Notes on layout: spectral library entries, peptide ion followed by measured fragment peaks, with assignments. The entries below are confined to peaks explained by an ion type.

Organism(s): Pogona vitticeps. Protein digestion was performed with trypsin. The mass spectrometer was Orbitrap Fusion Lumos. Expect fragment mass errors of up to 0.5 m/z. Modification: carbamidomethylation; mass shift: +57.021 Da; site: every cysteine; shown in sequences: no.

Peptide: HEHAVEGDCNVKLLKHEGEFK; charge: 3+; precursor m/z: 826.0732
1. m/z=239.1 int=67 ann=a2
2. m/z=249.1 int=72 ann=b2-H2O
3. m/z=267.1 int=290 ann=b2
4. m/z=294.2 int=75 ann=y2
5. m/z=386.2 int=139 ann=b3-H2O
6. m/z=475.3 int=66 ann=b4
7. m/z=480.3 int=85 ann=y4
8. m/z=574.4 int=75 ann=b5
9. m/z=575.4 int=141 ann=b10++
10. m/z=609.4 int=104 ann=y5
11. m/z=615.1 int=66 ann=y10++
12. m/z=624.9 int=71 ann=b11++
13. m/z=703.4 int=91 ann=b6
14. m/z=728.5 int=127 ann=b19+++ or y6-H2O
15. m/z=737.7 int=216 ann=y19+++
16. m/z=745.5 int=100 ann=b13++
17. m/z=746.4 int=223 ann=y6
18. m/z=780.7 int=82 ann=y20+++
19. m/z=801.6 int=263 ann=y13++
20. m/z=820.5 int=374 ann=precursor-H2O+++
21. m/z=874.5 int=113 ann=y7
22. m/z=875.4 int=193 ann=b8
23. m/z=887.7 int=140 ann=y15++
24. m/z=925.7 int=119 ann=b16-H2O++
25. m/z=943.1 int=77 ann=y16-H2O++
26. m/z=952.2 int=200 ann=y16++
27. m/z=987.6 int=190 ann=y8
28. m/z=1001.7 int=354 ann=y17++
29. m/z=1037.3 int=441 ann=y18++
30. m/z=1092.0 int=158 ann=b19++
31. m/z=1096.8 int=155 ann=y19-H2O++
32. m/z=1100.7 int=246 ann=y9
33. m/z=1105.8 int=999 ann=y19++
34. m/z=1149.4 int=122 ann=b10
35. m/z=1165.6 int=70 ann=b20++
36. m/z=1170.3 int=119 ann=y20++
37. m/z=1228.7 int=239 ann=y10
38. m/z=1248.5 int=123 ann=b11
Confidence in the match: 99%